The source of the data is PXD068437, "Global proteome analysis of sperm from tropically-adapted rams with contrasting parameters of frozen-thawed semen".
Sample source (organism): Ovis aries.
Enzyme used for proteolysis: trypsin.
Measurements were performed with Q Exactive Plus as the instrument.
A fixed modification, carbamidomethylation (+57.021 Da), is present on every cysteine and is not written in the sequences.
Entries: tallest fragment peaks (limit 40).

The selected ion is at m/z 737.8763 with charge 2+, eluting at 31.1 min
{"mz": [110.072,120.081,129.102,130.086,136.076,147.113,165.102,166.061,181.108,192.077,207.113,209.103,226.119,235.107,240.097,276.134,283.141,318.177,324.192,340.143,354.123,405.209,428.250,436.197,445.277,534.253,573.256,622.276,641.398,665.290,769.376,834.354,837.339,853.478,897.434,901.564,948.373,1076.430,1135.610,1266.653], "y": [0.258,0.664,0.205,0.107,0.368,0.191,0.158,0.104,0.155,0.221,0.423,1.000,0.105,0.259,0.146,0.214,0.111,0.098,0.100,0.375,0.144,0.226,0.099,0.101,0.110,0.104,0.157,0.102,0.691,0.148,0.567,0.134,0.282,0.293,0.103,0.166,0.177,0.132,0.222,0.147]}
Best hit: AHMGPQPDPVQGLK
Confidence: fairly high
Close rivals: n/a
Formula: C64H103N19O19S
Calculated monoisotopic mass: 1473.7398 Da
Error: -1.2 ppm
Matched intensity: 46%
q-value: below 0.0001
Stretches of unproven order: A1-H2, G4-Q6, P7-D8, P9-V10, Q11-L13
Explained peaks: 147.113: y1; 445.277: y4; 641.398: y6; 853.478: y8; 1135.610: y11; 1266.653: y12; 209.103: b2; 340.143: b3; 622.276: b6; 834.354: b8; 129.102: y1-H2O; 130.086: y1-NH3; 428.250: y4-NH3; 181.108: a2; 226.119: int(PQ); 283.141: int(GPQ); 110.072: H immonium